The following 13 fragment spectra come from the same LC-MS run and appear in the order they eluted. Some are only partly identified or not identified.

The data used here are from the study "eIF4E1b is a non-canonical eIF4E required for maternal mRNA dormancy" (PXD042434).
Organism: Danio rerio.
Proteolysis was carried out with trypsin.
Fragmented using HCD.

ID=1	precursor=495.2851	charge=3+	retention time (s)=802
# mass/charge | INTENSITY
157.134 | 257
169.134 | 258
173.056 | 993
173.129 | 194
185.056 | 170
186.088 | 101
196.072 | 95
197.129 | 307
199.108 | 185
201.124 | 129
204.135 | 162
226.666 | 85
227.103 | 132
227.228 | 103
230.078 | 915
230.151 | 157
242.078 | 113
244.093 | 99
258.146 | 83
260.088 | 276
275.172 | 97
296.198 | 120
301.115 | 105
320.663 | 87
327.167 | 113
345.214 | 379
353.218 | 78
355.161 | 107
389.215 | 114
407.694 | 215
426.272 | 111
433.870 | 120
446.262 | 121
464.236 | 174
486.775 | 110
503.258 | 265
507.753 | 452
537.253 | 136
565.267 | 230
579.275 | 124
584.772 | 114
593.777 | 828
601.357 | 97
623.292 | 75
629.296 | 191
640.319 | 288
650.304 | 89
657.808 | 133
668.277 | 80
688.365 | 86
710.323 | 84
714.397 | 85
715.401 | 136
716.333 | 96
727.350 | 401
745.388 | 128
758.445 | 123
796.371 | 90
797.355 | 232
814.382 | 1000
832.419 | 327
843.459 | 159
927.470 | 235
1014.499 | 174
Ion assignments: -
Matches: unassigned
Seems to contain ions of: DGGAGDSLSSHNNQK (3+, m/z 496.22): b2 173.056, b3 230.078, y2 275.172, b4 301.115, y3 389.215, y4 503.258, y5 640.319, y6 727.350, y7 814.382, y8 927.470, y9 1014.499

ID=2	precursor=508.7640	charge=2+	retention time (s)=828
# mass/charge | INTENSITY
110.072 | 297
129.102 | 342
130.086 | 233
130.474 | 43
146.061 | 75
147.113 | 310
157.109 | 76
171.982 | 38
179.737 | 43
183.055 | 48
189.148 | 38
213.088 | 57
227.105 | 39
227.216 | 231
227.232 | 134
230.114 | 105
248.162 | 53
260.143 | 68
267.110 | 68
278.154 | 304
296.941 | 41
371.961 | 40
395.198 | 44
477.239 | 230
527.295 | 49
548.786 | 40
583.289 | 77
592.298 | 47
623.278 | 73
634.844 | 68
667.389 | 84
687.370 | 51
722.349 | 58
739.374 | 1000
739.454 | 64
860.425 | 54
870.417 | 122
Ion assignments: {"147.113": "y1", "278.154": "y2", "860.425": "y8", "527.295": "b5", "739.374": "b7", "870.417": "b8", "129.102": "y1-H2O", "130.086": "y1-NH3", "260.143": "y2-H2O", "722.349": "b7-NH3", "213.088": "internal-PD"}
Matches:
  RPVSSPDMK (prob. 85%)
Calculated mass: 1015.5121 Da | Precursor mass error: +1.4 ppm | Source protein: Host cell factor 1 (hcfc1b, A0A8M9PQY4)

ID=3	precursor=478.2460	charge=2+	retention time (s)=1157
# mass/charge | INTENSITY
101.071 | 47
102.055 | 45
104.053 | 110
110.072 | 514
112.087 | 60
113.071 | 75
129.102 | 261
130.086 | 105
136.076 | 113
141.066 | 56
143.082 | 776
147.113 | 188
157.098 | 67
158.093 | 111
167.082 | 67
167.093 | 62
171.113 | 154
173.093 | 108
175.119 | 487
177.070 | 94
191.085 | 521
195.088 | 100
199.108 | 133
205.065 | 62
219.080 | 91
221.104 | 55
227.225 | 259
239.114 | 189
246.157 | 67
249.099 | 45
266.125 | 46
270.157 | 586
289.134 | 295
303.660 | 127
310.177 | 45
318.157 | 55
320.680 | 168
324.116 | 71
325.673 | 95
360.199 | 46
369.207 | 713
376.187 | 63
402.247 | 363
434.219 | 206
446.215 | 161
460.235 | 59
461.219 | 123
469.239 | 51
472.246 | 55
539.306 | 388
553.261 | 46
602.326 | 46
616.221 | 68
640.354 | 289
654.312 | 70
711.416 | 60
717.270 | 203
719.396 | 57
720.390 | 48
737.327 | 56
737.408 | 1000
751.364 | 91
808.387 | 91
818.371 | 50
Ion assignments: {"175.119": "y1", "402.247": "y4", "539.306": "y5", "270.157": "y5 2+", "640.354": "y6", "320.680": "y6 2+", "737.408": "y7", "369.207": "y7 2+", "219.080": "b2", "158.093": "y1-NH3", "719.396": "y7-H2O", "360.199": "y7-H2O 2+", "191.085": "a2", "469.239": "parent-H2O 2+", "167.093": "internal-HG-CO", "171.113": "internal-GI", "195.088": "internal-HG", "199.108": "internal-PT", "221.104": "internal-TH-H2O", "239.114": "internal-TH", "104.053": "imm(M)", "110.072": "imm(H)", "112.087": "imm(R-NH3)"}
Matches:
  SMPTHGIGR (prob. 65%)

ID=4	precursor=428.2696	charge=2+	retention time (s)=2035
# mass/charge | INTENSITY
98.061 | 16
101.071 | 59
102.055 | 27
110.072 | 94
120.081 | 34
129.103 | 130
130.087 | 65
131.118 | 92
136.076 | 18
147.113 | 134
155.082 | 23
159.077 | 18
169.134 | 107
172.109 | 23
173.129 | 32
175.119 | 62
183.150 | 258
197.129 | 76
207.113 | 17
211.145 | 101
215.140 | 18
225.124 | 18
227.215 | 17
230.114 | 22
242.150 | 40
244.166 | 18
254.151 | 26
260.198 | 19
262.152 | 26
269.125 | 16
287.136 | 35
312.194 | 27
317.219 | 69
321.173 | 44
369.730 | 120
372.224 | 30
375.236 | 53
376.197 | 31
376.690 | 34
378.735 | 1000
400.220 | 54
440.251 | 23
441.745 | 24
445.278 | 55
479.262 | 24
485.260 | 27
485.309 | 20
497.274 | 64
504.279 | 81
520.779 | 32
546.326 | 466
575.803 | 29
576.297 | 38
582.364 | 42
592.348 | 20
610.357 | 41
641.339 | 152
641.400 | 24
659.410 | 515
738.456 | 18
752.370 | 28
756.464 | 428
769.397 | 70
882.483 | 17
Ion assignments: {"147.113": "y1", "260.198": "y2", "317.219": "y3", "445.278": "y4", "546.326": "y5", "659.410": "y6", "756.464": "y7", "378.735": "y7 2+", "197.129": "b2", "129.103": "y1-H2O", "130.087": "y1-NH3", "641.400": "y6-H2O", "738.456": "y7-H2O", "369.730": "y7-H2O 2+", "169.134": "a2", "183.150": "internal-PL-CO", "211.145": "internal-PL", "215.140": "internal-LT", "230.114": "internal-TQ", "269.125": "internal-TQG-H2O", "287.136": "internal-TQG", "312.194": "internal-PLT", "440.251": "internal-PLTQ", "497.274": "internal-PLTQG", "610.357": "internal-PLTQGI", "101.071": "imm(Q)"}
Matches:
  VPLTQGIK (prob. 99%)
Calculated mass: 854.5226 Da | Precursor mass error: +2.4 ppm | Source protein: Calcium-transporting ATPase (atp2a2a, A0A8M2BEU8)
Likely also present: IQASLQHEISR (3+, m/z 427.90): y1 175.119, b2 242.150, y2 262.152, y3 375.236, b4 400.220, y4 504.279, y5 641.339, y6 769.397, y7 882.483

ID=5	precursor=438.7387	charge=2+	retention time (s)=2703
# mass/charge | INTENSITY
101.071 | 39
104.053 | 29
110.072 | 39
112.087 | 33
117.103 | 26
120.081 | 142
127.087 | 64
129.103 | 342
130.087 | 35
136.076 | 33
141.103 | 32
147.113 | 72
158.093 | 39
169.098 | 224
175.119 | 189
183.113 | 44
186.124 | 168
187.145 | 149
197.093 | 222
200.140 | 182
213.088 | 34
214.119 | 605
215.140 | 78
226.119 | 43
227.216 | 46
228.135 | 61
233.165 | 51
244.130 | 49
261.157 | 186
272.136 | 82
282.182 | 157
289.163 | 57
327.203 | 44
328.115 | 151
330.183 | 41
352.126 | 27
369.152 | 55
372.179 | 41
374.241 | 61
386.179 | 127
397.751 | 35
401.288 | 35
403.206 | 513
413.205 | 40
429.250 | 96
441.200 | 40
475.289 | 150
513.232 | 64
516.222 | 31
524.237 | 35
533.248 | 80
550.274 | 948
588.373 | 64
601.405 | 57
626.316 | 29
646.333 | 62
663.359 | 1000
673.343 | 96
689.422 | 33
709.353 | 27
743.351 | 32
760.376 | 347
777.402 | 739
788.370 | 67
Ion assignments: {"175.119": "y1", "289.163": "y2", "403.206": "y3", "550.274": "y4", "663.359": "y5", "777.402": "y6", "214.119": "b2", "327.203": "b3", "158.093": "y1-NH3", "272.136": "y2-NH3", "386.179": "y3-NH3", "533.248": "y4-NH3", "646.333": "y5-NH3", "760.376": "y6-NH3", "197.093": "b2-NH3", "186.124": "a2", "200.140": "internal-NL-CO", "228.135": "internal-NL", "112.087": "imm(R-NH3)", "120.081": "imm(F)"}
Matches:
  VNLFNNR (prob. 95%)
Calculated mass: 875.4613 Da | Precursor mass error: +1.7 ppm | Source protein: Pyrroline-5-carboxylate reductase (pycr1b, F1RDD0)

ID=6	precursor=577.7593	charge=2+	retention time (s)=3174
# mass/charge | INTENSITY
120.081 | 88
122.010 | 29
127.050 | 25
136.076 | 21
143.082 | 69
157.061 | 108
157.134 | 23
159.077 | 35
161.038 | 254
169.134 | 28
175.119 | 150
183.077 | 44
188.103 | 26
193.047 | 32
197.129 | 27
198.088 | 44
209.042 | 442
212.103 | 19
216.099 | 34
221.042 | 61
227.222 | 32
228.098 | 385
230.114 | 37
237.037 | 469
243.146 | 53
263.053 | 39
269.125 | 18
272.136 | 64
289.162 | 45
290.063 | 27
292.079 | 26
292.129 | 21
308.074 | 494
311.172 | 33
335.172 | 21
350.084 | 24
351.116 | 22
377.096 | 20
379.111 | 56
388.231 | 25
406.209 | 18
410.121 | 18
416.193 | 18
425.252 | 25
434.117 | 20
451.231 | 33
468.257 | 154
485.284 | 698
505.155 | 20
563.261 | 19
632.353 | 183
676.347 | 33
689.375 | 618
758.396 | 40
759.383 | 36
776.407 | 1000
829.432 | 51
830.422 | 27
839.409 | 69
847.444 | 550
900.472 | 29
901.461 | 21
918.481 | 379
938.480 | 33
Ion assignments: -
Matches: unknown

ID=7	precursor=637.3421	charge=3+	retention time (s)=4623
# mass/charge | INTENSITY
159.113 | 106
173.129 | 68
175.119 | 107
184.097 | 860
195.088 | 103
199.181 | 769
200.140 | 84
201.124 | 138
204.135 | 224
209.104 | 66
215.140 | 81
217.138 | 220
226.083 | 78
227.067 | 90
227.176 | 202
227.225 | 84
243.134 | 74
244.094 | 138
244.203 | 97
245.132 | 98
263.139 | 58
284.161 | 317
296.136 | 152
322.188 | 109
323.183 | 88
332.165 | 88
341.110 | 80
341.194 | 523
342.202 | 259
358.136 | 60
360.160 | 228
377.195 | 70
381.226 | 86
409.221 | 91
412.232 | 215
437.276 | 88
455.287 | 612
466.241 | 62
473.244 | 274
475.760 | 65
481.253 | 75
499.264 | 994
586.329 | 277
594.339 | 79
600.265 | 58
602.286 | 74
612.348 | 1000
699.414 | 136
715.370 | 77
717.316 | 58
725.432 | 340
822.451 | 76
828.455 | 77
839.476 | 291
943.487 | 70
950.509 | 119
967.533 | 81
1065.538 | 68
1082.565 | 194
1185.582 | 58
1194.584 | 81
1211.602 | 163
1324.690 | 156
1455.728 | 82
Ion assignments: -
Matches: none found

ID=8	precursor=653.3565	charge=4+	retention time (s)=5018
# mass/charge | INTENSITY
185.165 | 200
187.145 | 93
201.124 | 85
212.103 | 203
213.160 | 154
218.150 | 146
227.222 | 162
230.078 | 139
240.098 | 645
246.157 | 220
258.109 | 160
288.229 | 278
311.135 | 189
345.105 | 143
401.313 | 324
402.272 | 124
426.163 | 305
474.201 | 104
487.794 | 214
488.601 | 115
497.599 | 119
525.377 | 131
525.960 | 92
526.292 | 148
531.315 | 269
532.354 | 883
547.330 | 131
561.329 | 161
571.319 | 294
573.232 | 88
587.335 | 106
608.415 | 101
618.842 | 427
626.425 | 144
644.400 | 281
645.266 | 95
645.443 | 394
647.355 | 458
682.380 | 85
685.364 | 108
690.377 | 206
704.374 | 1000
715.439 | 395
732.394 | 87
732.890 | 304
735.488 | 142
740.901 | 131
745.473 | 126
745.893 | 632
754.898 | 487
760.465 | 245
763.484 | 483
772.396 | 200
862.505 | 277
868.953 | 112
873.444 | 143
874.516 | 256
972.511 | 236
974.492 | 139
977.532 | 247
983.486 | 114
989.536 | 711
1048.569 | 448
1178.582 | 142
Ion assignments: -
Matches: unassigned
Seems to contain ions of: EQADFAIEALAK (2+, m/z 653.34): y2 218.150, b2 258.109, y4 402.272, y5 531.315, y6 644.400, y7 715.439, y8 862.505, y9 977.532, y10 1048.569

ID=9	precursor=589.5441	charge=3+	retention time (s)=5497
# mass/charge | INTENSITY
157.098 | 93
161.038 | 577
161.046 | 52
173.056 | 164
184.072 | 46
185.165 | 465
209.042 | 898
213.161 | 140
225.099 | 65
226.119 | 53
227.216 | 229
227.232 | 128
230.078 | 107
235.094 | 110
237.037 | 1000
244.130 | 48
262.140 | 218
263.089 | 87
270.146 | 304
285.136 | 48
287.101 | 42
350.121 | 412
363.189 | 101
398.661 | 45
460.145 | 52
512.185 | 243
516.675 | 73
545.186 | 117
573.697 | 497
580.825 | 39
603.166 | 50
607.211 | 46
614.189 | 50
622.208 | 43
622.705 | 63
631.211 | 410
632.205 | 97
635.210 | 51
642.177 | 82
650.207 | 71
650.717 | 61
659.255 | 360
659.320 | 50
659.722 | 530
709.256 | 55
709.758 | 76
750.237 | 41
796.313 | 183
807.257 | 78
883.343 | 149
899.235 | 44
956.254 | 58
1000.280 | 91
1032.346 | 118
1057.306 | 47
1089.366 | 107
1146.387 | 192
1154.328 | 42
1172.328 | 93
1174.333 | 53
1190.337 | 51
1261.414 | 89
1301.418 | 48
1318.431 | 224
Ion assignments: -
Matches: no confident match

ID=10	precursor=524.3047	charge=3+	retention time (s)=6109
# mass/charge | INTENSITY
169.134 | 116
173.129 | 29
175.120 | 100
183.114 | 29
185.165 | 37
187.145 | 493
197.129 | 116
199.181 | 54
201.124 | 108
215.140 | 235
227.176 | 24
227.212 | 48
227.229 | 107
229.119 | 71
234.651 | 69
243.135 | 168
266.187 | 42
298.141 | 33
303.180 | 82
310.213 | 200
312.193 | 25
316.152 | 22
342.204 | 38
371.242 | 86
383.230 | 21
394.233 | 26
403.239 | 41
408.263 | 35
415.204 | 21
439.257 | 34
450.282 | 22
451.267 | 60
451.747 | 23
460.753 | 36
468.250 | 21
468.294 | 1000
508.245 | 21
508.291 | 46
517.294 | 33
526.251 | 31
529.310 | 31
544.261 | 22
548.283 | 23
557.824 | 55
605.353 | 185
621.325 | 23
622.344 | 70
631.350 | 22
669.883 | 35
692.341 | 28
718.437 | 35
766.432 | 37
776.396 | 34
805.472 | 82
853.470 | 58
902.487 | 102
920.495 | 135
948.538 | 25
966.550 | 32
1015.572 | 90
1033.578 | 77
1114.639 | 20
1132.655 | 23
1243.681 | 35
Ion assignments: -
Matches: no peptide assigned

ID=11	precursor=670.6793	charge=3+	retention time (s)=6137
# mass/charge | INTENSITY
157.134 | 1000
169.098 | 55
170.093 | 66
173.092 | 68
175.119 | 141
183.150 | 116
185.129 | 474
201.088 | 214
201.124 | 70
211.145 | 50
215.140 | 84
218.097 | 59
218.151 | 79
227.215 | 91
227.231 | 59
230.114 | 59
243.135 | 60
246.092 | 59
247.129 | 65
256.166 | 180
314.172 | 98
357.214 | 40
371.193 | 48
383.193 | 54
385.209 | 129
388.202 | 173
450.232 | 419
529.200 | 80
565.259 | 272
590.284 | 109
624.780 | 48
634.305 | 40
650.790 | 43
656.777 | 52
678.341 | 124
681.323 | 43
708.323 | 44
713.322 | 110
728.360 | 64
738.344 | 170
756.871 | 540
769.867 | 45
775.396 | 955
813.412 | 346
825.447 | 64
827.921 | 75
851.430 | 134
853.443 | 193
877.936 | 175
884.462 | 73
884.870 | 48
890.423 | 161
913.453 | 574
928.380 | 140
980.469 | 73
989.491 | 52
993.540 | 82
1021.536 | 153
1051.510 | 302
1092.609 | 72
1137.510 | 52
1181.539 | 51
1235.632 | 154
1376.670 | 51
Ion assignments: -
Matches: unknown

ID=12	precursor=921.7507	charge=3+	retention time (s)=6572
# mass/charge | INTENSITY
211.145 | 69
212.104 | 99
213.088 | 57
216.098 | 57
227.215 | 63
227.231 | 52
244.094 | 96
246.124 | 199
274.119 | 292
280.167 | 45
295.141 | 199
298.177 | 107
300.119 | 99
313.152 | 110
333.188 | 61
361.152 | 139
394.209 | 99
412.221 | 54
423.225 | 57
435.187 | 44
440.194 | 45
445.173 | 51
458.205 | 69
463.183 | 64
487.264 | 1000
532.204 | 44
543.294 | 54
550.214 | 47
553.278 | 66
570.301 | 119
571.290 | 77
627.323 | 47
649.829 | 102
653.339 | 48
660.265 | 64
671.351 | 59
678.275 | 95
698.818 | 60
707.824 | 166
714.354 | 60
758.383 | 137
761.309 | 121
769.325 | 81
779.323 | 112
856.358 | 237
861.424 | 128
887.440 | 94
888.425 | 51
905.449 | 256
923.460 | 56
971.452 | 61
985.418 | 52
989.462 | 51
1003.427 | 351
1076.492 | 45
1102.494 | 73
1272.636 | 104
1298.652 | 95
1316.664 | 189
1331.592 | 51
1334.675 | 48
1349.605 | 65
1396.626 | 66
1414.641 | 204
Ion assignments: -
Matches: unidentified

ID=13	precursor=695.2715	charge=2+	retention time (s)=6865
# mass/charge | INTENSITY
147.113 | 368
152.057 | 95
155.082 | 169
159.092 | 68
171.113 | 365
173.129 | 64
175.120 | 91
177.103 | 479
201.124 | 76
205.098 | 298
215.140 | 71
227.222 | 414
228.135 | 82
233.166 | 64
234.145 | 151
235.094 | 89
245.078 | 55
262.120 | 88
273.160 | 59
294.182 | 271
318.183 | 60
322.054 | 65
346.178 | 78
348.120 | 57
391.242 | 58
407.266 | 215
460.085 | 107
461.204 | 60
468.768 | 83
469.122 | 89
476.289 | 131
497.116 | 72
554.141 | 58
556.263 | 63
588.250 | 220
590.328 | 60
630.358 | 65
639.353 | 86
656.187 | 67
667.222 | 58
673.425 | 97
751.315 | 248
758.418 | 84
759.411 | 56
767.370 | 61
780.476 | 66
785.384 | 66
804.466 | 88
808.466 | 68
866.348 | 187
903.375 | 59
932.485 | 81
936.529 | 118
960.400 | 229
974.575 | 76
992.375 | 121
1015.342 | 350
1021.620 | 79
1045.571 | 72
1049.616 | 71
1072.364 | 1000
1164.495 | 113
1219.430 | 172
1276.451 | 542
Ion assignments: -
Matches: no confident match